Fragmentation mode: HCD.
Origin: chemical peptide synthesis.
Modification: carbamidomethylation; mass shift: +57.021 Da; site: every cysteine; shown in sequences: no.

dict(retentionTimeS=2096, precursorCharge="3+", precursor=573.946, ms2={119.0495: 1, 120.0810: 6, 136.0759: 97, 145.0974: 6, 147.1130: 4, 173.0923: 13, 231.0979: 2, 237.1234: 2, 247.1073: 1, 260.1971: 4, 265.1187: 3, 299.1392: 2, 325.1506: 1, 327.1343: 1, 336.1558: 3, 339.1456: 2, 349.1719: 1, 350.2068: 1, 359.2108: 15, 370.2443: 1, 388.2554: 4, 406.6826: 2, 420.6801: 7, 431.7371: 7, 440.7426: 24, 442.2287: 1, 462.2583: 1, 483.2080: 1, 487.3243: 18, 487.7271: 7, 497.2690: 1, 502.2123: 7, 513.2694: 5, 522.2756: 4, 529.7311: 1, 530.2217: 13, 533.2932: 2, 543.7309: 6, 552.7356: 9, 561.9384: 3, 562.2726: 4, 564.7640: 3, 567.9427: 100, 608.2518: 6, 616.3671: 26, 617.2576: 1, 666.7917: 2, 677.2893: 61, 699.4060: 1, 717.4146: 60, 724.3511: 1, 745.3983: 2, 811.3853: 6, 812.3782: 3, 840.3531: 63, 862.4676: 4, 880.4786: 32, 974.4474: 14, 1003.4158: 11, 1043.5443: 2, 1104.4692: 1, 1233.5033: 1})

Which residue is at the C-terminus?
Lysine (K)

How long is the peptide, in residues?
Number of residues: 13.

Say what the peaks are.
F immonium at 120.0810; Y immonium at 136.0759; y1 at 147.1130; int(TE) at 231.0979; int(YT-CO) at 237.1234; int(YT-H2O) at 247.1073; y2 at 260.1971; int(YT) at 265.1187; int(YY-CO) at 299.1392; int(YY) at 327.1343; b5 2+ at 339.1456; y6-H2O 2+ at 350.2068; y6 2+ at 359.2108; y3-H2O at 370.2443; y3 at 388.2554; b6 2+ at 420.6801; y7-H2O 2+ at 431.7371; y7 2+ at 440.7426; y4 at 487.3243; b7 2+ at 502.2123; y8-H2O 2+ at 513.2694; y8 2+ at 522.2756; b4 at 530.2217; b8-H2O 2+ at 543.7309; b8 2+ at 552.7356; precursor-H2O 3+ at 567.9427; b9-H2O 2+ at 608.2518; y5 at 616.3671; b9 2+ at 617.2576; b10 2+ at 666.7917; b5 at 677.2893; y6-H2O at 699.4060; y6 at 717.4146; b6 at 840.3531; y7-H2O at 862.4676; y7 at 880.4786; b7 at 1003.4158; y8 at 1043.5443; b8 at 1104.4692; b9 at 1233.5033

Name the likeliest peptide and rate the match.
REEDFYYTEVQLK, 99%